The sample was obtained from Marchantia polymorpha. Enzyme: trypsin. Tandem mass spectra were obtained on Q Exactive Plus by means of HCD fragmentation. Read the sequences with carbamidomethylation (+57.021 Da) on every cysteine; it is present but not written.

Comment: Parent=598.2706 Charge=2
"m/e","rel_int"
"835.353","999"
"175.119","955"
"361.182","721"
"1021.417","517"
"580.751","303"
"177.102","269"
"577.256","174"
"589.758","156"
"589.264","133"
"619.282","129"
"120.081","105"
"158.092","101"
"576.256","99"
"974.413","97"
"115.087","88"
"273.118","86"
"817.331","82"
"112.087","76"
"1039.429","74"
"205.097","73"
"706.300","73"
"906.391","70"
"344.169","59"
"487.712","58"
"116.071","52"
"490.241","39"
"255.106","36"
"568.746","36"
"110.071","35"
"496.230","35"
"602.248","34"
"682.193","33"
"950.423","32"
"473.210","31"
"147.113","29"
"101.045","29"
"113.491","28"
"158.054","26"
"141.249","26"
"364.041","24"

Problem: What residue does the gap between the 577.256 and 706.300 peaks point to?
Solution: The gap comes to 129.044. The residue that fits is glutamate (E), residue mass 129.043.

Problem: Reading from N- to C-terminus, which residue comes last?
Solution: Arginine, i.e. R.

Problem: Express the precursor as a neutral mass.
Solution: 1194.527 Da, the result of (m/z minus 1.00728) times 2.

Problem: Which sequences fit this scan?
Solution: GFREETDADR (0.99)

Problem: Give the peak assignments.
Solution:
  112.087 imm R-NH3
  120.081 imm F
  158.092 y1-NH3
  175.119 y1
  177.102 a2
  205.097 b2
  273.118 y2-NH3
  344.169 b3-NH3
  361.182 y3
  473.210 b4-NH3
  487.712 y8-NH3(2+)
  490.241 b4
  496.230 y8(2+)
  577.256 y5
  589.264 parent-H2O(2+)
  589.758 parent-NH3(2+)
  602.248 b5-NH3
  619.282 b5
  706.300 y6
  817.331 y7-H2O
  835.353 b7
  906.391 b8
  974.413 y8-NH3
  1021.417 b9

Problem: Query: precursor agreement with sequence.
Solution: Calculated m/z 598.2705 implies an error of +0.1 ppm.

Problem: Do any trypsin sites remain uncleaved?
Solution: Yes, 1: after R3.